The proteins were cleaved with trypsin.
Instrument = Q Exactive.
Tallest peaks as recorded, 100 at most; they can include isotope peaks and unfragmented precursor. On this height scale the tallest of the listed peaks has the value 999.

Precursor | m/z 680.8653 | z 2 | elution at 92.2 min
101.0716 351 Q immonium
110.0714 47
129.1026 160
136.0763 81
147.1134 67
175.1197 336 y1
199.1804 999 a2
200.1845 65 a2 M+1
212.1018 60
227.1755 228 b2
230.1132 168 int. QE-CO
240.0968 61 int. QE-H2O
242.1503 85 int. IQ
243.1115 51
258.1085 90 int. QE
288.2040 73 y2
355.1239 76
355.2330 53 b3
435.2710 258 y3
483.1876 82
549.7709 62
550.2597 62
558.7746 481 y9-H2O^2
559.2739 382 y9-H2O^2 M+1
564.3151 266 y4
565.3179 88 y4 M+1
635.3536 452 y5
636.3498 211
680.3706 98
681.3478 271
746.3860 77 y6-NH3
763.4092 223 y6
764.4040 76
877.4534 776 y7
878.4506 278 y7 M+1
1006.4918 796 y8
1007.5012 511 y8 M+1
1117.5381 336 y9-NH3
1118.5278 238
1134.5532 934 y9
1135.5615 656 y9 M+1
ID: LIQENQAEFLR
P(correct): 0.99
Precursor mass error: +1.0 ppm
Share of listed intensity explained: 85%
Neutral mass: 1359.716 Da